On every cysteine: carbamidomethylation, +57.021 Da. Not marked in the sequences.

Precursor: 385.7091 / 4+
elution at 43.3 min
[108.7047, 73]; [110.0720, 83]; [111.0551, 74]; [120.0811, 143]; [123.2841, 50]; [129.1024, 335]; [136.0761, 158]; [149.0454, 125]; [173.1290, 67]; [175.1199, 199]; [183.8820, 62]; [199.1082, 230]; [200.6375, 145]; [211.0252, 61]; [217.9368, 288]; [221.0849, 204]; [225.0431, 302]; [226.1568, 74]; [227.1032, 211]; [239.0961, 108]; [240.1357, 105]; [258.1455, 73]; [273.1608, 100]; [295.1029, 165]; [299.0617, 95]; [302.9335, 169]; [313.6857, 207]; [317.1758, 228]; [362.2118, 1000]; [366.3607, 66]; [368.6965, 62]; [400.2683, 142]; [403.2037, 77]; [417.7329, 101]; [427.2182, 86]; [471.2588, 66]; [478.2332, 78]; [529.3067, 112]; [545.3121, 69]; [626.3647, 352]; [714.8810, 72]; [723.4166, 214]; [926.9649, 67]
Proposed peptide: EKYGIPEPPEPKR
Probability correct: 0.99
Other candidates: none close
Formula: C70H110N18O21 | Mass error: -1.3 ppm | Explained intensity: 54% | Bond coverage: 8 of 12 | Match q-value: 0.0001 | Observed mass: 1538.807 Da | Residues whose order the peaks leave open: E1-K2, Y3-G4, P6-E7, P11-K12
Peaks accounted for:
[108.7047, 73] n/a; [110.0720, 83] n/a; [111.0551, 74] n/a; [120.0811, 143] n/a; [123.2841, 50] n/a; [129.1024, 335] n/a; [136.0761, 158] imm(Y); [149.0454, 125] n/a; [173.1290, 67] n/a; [175.1199, 199] y1; [183.8820, 62] n/a; [199.1082, 230] internal PE-CO; [200.6375, 145] y3 2+; [211.0252, 61] n/a; [217.9368, 288] n/a; [221.0849, 204] n/a; [225.0431, 302] n/a; [226.1568, 74] internal PK; [227.1032, 211] internal PE; [239.0961, 108] n/a; [240.1357, 105] b2-H2O; [258.1455, 73] b2; [273.1608, 100] n/a; [295.1029, 165] n/a; [299.0617, 95] n/a; [302.9335, 169] n/a; [313.6857, 207] y5 2+; [317.1758, 228] y8 3+; [362.2118, 1000] y6 2+; [366.3607, 66] n/a; [368.6965, 62] n/a; [400.2683, 142] y3; [403.2037, 77] n/a; [417.7329, 101] y7-H2O 2+; [427.2182, 86] n/a; [471.2588, 66] n/a; [478.2332, 78] b4; [529.3067, 112] y4; [545.3121, 69] n/a; [626.3647, 352] y5; [714.8810, 72] n/a; [723.4166, 214] y6; [926.9649, 67] n/a

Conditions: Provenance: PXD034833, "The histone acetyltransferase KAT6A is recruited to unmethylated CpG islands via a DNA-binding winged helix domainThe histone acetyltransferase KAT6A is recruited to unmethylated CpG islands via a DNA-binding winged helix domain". Organism(s): Homo sapiens. Experimental condition: strain: HEK293; material: cells; extract: FLAG immunoprecipitation. The proteins were cleaved with trypsin. Spectra from Q Exactive HF, fragmentation method HCD.